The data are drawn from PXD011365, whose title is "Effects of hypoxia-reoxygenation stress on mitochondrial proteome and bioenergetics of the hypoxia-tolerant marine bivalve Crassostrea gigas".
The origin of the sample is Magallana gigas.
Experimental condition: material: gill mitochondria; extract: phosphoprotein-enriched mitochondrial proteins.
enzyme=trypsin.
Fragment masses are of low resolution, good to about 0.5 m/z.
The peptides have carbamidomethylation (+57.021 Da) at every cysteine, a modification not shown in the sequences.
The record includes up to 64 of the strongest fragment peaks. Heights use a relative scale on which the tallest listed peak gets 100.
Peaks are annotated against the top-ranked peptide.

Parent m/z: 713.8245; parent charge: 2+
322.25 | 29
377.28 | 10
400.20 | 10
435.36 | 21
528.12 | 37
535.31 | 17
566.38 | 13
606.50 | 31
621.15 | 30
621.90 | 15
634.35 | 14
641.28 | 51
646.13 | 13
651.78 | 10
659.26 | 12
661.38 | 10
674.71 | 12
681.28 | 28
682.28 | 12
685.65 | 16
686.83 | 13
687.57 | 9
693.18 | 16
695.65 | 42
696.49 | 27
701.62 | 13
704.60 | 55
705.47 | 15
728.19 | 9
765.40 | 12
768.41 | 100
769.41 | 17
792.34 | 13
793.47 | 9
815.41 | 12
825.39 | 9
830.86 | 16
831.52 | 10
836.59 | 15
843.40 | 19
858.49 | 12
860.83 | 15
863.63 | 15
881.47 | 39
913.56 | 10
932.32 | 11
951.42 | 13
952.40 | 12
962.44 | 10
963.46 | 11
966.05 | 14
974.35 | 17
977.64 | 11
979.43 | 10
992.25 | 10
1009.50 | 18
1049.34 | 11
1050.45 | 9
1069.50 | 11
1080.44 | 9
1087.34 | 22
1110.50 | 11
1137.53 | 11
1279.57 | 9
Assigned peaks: y2 +FR 322.25, y3 +I 435.36, y4 +M 566.38, y5 +D 681.28, y6 +S 768.41, y7 +L 881.47, y8 +Q 1009.50, y9 +Q 1137.53, b5 659.26, y10-H2O 1279.57, b3-H2O 400.20, b4-H2O 528.12, b5-H2O 641.28, b7-H2O 843.40, b8-H2O 974.35, prec-H2O++ 704.60, y5 isotope 682.28, y6 isotope 769.41
Ranking:
  ECQQLSDMIFR 0.99
Modifications: only the fixed ones
Molecular formula: C59H95N17O20S2
Calculated mass: 1425.6381 Da
Share of listed intensity explained: 44%
Cleavages seen: 8 of 10
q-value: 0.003
Measured neutral mass: 1425.634 Da
Order taken from the database: E1-C2, F10-R11